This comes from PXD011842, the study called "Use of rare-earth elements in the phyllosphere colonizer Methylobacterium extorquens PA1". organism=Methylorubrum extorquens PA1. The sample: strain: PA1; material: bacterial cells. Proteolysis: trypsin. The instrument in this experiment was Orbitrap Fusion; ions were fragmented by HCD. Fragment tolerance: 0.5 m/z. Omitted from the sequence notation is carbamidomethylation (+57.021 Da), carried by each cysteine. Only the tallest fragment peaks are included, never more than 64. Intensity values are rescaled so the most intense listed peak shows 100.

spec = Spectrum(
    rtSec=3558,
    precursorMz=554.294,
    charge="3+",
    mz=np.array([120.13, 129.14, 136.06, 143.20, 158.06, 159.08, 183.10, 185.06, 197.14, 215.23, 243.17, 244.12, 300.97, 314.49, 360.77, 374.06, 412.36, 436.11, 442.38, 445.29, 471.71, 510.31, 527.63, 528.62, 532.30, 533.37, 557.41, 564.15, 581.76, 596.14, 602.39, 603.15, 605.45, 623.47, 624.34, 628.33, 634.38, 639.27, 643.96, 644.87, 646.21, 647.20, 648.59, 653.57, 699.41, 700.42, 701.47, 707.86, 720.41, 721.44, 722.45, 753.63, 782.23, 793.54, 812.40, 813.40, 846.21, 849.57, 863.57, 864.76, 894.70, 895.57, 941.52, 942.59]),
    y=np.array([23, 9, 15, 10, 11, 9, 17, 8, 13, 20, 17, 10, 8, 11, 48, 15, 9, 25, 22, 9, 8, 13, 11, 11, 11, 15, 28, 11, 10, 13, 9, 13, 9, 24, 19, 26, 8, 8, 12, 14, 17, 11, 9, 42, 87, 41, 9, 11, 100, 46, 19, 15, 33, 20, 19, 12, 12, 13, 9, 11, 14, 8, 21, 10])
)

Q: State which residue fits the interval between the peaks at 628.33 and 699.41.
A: gap=71.08; residue=alanine (A); residue mass=71.04

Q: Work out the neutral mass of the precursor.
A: It comes to 1659.860 Da, via (m/z − 1.00728) × 3.

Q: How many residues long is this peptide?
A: The peptide is 15 residues long.

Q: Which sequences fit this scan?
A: RVADDAALEPLFTSR - secure, 99%

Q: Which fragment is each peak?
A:
* 510.31 = y_4
* 623.47 = y_5
* 720.41 = y_6
* 360.77 = y_6²⁺
* 849.57 = y_7
* 442.38 = b_4
* 557.41 = b_5
* 628.33 = b_6
* 699.41 = b_7
* 812.40 = b_8
* 941.52 = b_9
* 120.13 = F immonium
* 721.44 = y_6 isotope
* 813.40 = b_8 isotope
* 942.59 = b_9 isotope

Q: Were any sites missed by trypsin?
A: No cut occurred after R1, so the count is 1.

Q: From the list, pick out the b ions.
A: b4, b5, b6, b7, b8 and b9.